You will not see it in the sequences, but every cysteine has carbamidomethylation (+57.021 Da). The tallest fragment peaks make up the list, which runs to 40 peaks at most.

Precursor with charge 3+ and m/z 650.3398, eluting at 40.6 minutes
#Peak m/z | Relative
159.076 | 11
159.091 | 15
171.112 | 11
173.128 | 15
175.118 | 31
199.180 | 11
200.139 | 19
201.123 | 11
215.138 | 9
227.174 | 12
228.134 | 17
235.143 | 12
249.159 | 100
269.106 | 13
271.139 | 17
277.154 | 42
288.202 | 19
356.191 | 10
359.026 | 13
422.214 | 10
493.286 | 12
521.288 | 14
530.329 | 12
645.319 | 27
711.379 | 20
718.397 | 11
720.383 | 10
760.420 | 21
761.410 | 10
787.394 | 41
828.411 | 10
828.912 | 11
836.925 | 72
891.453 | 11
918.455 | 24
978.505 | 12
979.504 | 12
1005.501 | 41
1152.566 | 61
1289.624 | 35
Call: LYVGNLHFNMTELQ(+0.98)LR [secure]
Chemical formula: C88H137N23O25S
Precursor mass error: +5.1 ppm
Bonds covered: 11 of 15
Order taken from the database: G4-L6, T11-E12, L13-Q14
Ion assignments: y1 175.118 | int(NL-CO) 200.139 | int(NL) 228.134 | a2 249.159 | int(VGN) 271.139 | b2 277.154 | y2 288.202 | int(GNLH) 422.214 | y4 530.329 | y10²⁺ 645.319 | y6 760.420 | y13²⁺ 787.394 | y14-NH3²⁺ 828.411 | y14-NH3²⁺ 13C 828.912 | y14²⁺ 836.925 | y7 891.453 | y15²⁺ 918.455 | y8 1005.501 | y9 1152.566 | y10 1289.624

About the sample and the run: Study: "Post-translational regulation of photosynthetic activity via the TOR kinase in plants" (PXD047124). Organism(s): Nicotiana benthamiana. Sample details: material: leaf; treatment: vehicle (DMSO). Digest: trypsin. Measured on Q Exactive (HCD).